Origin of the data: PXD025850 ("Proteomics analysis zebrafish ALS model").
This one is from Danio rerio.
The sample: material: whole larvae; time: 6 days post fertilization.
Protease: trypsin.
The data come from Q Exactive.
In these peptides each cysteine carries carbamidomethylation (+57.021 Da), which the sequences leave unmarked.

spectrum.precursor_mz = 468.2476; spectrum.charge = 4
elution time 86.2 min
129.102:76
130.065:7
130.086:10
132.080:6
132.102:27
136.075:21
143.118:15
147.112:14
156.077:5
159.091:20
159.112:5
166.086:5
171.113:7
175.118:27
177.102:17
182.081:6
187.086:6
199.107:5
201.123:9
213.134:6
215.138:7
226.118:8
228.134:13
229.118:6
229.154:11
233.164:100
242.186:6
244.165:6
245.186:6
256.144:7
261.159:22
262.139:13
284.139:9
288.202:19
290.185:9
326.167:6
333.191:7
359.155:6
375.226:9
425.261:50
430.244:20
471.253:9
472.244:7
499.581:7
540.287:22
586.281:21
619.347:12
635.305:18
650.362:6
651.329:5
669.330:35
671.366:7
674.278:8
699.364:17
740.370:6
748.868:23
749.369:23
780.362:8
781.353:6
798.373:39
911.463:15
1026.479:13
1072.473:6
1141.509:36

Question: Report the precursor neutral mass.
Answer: By the relation M = (m/z − 1.00728) × 4, M is 1868.961 Da.

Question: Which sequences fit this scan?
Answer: IFIGGLKDDIEEDHLR, 0.99

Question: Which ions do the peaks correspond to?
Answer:
175.118	y1
288.202	y2
425.261	y3
213.134	y3++
540.287	y4
669.330	y5
798.373	y6
911.463	y7
1026.479	y8
1141.509	y9
635.305	y10++
748.868	y13++
499.581	y13+++
261.159	b2
326.167	y5-H2O++
780.362	y6-H2O
781.353	y6-NH3
471.253	b9-H2O++
233.164	a2
143.118	int(IG-CO)
171.113	int(IG)
201.123	int(DI-CO)
228.134	int(IGG)
229.118	int(DI)
242.186	int(LK)
359.155	int(KDD)
749.369	y13++ 13C